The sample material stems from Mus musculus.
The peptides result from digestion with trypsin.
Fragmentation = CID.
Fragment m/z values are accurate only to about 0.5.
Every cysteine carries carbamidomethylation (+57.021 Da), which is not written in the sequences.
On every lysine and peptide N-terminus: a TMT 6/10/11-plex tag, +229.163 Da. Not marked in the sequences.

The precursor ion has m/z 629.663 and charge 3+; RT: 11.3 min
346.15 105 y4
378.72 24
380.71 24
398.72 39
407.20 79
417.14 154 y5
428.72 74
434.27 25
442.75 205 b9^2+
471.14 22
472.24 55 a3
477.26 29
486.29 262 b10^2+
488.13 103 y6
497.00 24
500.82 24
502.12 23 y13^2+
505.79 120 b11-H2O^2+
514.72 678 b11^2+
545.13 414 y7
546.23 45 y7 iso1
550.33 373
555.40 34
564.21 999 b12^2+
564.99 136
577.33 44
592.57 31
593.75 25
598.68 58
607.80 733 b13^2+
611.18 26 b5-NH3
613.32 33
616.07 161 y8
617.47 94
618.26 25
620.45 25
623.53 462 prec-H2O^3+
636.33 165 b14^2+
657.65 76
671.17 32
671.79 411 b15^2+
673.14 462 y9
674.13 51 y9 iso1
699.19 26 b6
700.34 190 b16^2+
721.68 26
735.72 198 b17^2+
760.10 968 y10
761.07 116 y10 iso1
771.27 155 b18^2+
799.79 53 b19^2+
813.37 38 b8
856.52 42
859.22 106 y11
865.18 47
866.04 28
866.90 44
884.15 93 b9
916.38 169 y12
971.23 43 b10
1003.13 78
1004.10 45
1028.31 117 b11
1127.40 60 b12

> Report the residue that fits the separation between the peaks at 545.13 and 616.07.
Spacing 70.94 -> alanine (A), residue mass 71.04.

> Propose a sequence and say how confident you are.
1) RGGGAAGGASGVSGAGAAGGGR (prob. 0.99)

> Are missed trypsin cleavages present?
Yes, 1: after R1.

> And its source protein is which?
Kelch domain-containing protein 10 (Klhdc10, Q6PAR0), residues 13 to 34.

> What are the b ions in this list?
b6, b8, b9, b10, b11, b12, b13, b14, b15, b16, b17, b18 and b19.

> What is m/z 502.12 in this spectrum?
m/z 502.12 is identified as y13^2+, representing the last 13 residues (SGVSGAGAAGGGR), charge 2+.